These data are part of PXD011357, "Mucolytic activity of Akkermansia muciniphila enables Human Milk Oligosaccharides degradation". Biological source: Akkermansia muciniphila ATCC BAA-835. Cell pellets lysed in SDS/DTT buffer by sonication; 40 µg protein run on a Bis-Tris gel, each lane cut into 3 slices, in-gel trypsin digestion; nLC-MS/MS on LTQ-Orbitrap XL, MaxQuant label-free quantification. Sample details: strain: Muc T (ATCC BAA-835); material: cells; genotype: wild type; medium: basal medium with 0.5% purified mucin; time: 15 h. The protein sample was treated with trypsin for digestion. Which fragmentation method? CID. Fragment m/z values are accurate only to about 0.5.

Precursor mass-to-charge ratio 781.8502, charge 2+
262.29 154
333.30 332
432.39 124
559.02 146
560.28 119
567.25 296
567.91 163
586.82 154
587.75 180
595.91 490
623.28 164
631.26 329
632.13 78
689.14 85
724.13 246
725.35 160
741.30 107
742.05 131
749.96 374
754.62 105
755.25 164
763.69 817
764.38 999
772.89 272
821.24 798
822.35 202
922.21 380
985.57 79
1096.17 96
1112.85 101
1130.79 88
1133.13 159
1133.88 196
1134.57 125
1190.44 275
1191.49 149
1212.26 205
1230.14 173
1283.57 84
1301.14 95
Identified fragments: 262.29 (y2+) | 333.30 (y3+) | 432.39 (y4+) | 560.28 (y6+) | 764.38 (y8+) | 821.24 (y9+) | 922.21 (y10+) | 567.25 (y12++) | 1190.44 (y13+) | 595.91 (y13++) | 631.26 (y14++) | 742.05 (b8+) | 586.82 (y13-H2O++) | 623.28 (b7-H2O+) | 724.13 (b8-H2O+) | 1212.26 (b14-H2O+) | 689.14 (y7-H2O+ or y15++) | 772.89 (prec-H2O++) | 822.35 (y9+ iso1) | 1191.49 (y13+ iso1)
Peptide call: EGDAGPNTGGM(+15.99)GAVASR (99%)
Modified residues: oxidation on M11 | Elemental formula: C60H99N21O26S | Theoretical neutral mass: 1561.6791 Da | Precursor mass error: +4.3 ppm | Intensity explained: 63% | Bonds covered: 10 of 16 | Protein's organism: Akkermansia muciniphila | Order not shown by the fragments: E1-D3, P6-N7, G10-M11, G12-A13, S16-R17